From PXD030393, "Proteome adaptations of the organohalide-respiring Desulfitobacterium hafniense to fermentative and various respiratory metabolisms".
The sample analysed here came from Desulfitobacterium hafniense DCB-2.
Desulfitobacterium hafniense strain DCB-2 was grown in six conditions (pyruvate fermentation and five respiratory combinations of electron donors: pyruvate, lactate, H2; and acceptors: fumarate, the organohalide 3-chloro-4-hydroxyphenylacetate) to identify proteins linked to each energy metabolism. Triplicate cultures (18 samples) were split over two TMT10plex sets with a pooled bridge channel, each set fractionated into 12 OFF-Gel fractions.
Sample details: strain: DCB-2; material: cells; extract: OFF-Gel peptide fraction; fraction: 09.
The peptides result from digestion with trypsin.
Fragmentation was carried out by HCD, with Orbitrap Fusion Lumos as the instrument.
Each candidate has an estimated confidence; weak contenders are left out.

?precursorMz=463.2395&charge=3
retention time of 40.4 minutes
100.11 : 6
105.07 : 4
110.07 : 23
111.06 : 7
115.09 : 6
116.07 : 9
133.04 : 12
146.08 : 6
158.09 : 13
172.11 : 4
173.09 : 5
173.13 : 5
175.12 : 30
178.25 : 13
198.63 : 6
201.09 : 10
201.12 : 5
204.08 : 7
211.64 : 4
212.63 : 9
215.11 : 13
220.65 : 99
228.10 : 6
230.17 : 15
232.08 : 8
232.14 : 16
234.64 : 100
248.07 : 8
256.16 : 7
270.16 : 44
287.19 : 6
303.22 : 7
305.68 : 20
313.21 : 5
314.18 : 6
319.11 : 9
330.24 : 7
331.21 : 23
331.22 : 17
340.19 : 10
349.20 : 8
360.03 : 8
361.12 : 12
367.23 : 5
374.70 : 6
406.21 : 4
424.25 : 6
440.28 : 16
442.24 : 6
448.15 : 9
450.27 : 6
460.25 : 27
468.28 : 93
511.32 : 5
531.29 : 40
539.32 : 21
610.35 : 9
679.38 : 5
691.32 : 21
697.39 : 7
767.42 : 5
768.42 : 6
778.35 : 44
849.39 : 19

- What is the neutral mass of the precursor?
  The neutral mass is 1386.697 Da, from (m/z − 1.00728) × 3.

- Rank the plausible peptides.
  [TMT6plex]-THAASC[Carbamidomethyl]AQ[Deamidated]VGR (prob. 0.99)

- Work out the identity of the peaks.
  - 234.64: b2++
- 468.28: b2
- 778.35: y7
- 270.16: b3++
- 531.29: y5
- 175.12: y1
- 460.25: y4
- 331.21: y3
- 110.07: immonium H
- 539.32: b3
- 691.32: y6
- 305.68: b4++
- 849.39: y8
- 331.22: b1
- 232.14: y2
- 440.28: a2
- 230.17: tag ion
- 215.11: y2-NH3
- 158.09: y1-NH3
- 133.04: immonium C(cam)
- 361.12: int C[Carbamidomethyl]AQ[Deamidated]
- 201.09: int AQ[Deamidated]
- 340.19: b5-H2O++
- 448.15: int SC[Carbamidomethyl]AQ[Deamidated]
- 610.35: b4
- 319.11: int ASC[Carbamidomethyl]
- 248.07: int SC[Carbamidomethyl]
- 349.20: b5++
- 232.08: int C[Carbamidomethyl]A
- 204.08: int C[Carbamidomethyl]A-CO
- 697.39: b5
- 303.22: a1
- 314.18: y3-NH3
- 442.24: y4-H2O
- 450.27: b2-H2O
- 173.09: int AQ[Deamidated]-CO
- 679.38: b5-H2O
- 511.32: a3